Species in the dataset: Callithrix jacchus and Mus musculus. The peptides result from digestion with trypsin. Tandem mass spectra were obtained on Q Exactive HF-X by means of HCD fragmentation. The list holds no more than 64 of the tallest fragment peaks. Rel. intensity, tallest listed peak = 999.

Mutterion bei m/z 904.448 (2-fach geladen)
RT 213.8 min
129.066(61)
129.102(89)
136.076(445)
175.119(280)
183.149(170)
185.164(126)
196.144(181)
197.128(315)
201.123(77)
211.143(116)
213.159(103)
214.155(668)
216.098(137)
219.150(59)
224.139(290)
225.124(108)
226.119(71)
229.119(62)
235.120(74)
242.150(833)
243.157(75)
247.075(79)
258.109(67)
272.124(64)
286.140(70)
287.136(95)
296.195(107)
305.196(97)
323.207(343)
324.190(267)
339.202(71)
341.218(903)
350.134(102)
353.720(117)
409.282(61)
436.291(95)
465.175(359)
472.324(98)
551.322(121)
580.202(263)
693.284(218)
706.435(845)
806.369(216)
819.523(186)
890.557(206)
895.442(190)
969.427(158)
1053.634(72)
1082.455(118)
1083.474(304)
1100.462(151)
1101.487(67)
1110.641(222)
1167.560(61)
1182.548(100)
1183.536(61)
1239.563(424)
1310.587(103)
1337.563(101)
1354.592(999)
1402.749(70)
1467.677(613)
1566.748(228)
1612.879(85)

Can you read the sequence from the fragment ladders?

The precursor's neutral mass is 1806.881 Da, given m/z 904.448 and charge 2+.

y series, read from the C-terminus, beginning at water plus a proton (19.018):
y1 175.119: +156.101 = R
y3 465.175: +290.056 = a gap, perhaps C(+58.01) + E
y4 580.202: +115.027 = D
y5 693.284: +113.082 = L/I
y6 806.369: +113.085 = L/I
y7 969.427: +163.058 = Y
y8 1083.474: +114.047 = N
y9 1182.548: +99.074 = V
y10 1239.563: +57.015 = G
y11 1354.592: +115.029 = D
y12 1467.677: +113.085 = L/I
y13 1566.748: +99.071 = V
Final y -> MH+: 241.14 = a gap, perhaps L/I + Q

b ladder, read from the N-terminal end, beginning with a proton (1.007):
b2 242.150: +241.143 = a gap, perhaps L/I + Q
b3 341.218: +99.068 = V

Putting the steps together: (241.143 Da)VLDGVNYLLD(290.056 Da)R. This is not a full sequence. I and L are not distinguished.

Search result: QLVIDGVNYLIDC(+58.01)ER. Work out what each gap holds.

241.143 = QL (calculated 241.143)
290.056 = C(+58.01)E (calculated 290.057)
Calculated mass 1806.882 Da; observed 1806.881 Da.

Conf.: 0.99
Matched peaks: {"y11": 1354.59, "b3": 341.22, "b2": 242.15, "a2": 214.16, "y12": 1467.68, "imm(Y)": 136.08, "y10": 1239.56, "y3": 465.18, "b3-H2O": 323.21, "y8": 1083.47, "b2-H2O": 224.14, "y1": 175.12, "b3-NH3": 324.19, "y4": 580.20, "y13": 1566.75, "y5": 693.28, "y6": 806.37, "precursor-H2O 2+": 895.44, "y7": 969.43, "int LV-CO": 185.16, "b5-H2O": 551.32, "b2-NH3": 225.12, "int LV": 213.16, "y11-NH3": 1337.56, "y9": 1182.55, "b4-H2O": 436.29, "y2-NH3": 287.14, "int ID-CO": 201.12, "int IDG": 286.14, "int DGV": 272.12, "int ID": 229.12}